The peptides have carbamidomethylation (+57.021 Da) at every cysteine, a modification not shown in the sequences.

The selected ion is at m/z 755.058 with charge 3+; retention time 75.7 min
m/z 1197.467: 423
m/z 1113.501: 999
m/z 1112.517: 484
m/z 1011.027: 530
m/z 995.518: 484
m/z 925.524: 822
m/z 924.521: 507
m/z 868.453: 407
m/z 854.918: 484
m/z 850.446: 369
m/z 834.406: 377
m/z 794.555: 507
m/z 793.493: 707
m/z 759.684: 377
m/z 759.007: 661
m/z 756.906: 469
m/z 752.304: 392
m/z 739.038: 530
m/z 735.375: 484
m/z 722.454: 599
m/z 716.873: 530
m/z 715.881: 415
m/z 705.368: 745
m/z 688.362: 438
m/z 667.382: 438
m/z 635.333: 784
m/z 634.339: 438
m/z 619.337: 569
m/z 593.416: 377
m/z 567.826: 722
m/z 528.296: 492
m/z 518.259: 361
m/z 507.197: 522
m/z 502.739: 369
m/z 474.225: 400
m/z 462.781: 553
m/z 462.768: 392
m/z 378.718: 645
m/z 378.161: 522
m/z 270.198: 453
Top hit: IRPIIEAMQVDYEAMTLNR
Posterior probability: 0.90
Modified residues: none
Chemical formula: C98H163N27O30S2
Backbone bonds with an ion: 8 of 18
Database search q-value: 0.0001
Protein's organism: Flavobacterium johnsoniae
Fragment assignments: {"462.77": "b8(2+)", "567.83": "b10-NH3(2+)", "593.42": "b5", "634.34": "y5", "705.37": "y6", "722.45": "b6", "793.49": "b7", "834.41": "y7", "924.52": "b8", "1112.52": "y9"}

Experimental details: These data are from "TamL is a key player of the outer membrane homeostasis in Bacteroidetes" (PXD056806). The sample was prepared from Flavobacterium johnsoniae. Recorded for this sample: medium: CYE medium. For digestion, trypsin was used. Instrument = timsTOF Pro.